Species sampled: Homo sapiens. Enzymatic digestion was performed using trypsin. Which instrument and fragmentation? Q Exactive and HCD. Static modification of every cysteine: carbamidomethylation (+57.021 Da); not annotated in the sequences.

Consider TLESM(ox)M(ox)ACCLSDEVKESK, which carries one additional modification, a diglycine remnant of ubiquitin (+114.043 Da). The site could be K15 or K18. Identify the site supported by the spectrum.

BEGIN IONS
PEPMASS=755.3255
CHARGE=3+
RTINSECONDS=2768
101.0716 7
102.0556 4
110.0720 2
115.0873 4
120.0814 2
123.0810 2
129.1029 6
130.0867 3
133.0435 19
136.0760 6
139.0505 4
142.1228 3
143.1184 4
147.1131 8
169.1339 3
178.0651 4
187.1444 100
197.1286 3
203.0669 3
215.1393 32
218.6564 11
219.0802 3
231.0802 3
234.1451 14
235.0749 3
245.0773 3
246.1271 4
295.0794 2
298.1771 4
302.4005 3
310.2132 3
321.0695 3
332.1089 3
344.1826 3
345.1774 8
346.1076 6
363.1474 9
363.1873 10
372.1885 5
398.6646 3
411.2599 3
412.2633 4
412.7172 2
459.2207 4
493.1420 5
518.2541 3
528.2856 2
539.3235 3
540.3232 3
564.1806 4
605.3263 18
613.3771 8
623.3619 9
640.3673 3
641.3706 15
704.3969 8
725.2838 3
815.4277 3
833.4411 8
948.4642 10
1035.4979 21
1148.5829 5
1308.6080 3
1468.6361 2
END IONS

Localized to K15: TLESM(ox)M(ox)ACCLSDEVK(gg)ESK. What is seen for y1 at 147.1131, y2 at 234.1451 and y3 at 363.1873 fits K15 and does not fit K18.

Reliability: firm
Matched peaks:
147.1131 → y1 +K
234.1451 → y2 +S
363.1873 → y3 +E
605.3263 → y4 +K(gg)
704.3969 → y5 +V
833.4411 → y6 +E
948.4642 → y7 +D
1035.4979 → y8 +S
518.2541 → y8^2
1148.5829 → y9 +L
1308.6080 → y10 +C
1468.6361 → y11 +C
215.1393 → b2 +TL
344.1826 → b3 +E
725.2838 → b6 +SM(ox)M(ox)
129.1029 → y1-H2O
130.0867 → y1-NH3
345.1774 → y3-H2O
815.4277 → y6-H2O
197.1286 → b2-H2O
187.1444 → a2
203.0669 → internal-SD
219.0802 → internal-M(ox)A
235.0749 → internal-SM(ox)
245.0773 → internal-DE
295.0794 → internal-M(ox)M(ox)
321.0695 → internal-CC
332.1089 → internal-SDE
372.1885 → internal-K(gg)E
459.2207 → internal-K(gg)ES
102.0556 → imm E
133.0435 → imm C(cam)